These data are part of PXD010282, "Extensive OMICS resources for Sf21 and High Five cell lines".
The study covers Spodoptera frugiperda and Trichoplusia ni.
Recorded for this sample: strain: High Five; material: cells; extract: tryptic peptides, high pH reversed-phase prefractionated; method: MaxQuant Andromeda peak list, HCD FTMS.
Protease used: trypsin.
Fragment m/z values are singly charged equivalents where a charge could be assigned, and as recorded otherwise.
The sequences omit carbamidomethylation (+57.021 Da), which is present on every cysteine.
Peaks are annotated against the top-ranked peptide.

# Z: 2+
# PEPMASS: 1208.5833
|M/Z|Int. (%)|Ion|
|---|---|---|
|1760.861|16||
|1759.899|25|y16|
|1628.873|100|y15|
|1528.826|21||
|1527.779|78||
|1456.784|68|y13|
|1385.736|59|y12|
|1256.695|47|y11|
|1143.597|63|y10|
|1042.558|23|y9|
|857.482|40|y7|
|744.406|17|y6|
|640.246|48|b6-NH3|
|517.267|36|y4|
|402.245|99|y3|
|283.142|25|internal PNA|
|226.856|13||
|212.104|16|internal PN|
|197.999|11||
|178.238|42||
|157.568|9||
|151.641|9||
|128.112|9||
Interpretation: QDMPNAMTAAELTNALNLN[Deamidated]NLR [0.98]
PTMs: deamidation on N19
Formula: C99H166N30O36S2
Monoisotopic mass: 2415.1522 Da
Precursor error: -0.1 ppm
Intensity explained: 76%
Measured neutral mass: 2415.152 Da